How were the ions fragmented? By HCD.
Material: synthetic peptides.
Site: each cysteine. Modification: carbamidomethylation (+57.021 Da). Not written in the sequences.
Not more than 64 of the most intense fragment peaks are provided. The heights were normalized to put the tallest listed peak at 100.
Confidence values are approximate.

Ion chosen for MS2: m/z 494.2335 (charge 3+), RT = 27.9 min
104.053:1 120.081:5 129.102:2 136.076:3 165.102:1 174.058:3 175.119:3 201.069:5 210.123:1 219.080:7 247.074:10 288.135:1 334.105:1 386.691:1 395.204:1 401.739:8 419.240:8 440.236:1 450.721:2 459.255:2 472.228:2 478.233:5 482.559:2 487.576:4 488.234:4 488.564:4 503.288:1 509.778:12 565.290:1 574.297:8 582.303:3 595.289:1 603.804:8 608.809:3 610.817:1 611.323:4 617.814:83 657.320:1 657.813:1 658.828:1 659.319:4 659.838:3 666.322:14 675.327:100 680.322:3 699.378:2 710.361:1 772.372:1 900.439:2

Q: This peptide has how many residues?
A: 12 residues in total.

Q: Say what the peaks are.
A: 675.327 (y11++); 617.814 (y10++); 666.322 (y11-H2O++); 509.778 (y8++); 247.074 (b2); 574.297 (y9++); 401.739 (y6++); 219.080 (a2); 488.564 (prec-H2O+++ M+1); 488.234 (prec-H2O+++); 608.809 (y10-H2O++); 175.119 (y1); 459.255 (y7++); 565.290 (y9-H2O++); 104.053 (immonium M); 334.105 (b3)

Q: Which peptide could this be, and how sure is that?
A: MDSETDMVRQIR
Reliability: very strong

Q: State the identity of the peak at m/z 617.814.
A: The signal at m/z 617.814 corresponds to y10++, namely the last 10 residues (SETDMVRQIR), charge 2+.

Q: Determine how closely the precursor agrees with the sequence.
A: Theoretical m/z 494.2343; mass error -1.6 ppm.

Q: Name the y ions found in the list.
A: y1, y6, y7, y8, y9, y10 and y11.

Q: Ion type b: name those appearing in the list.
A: b2 and b3.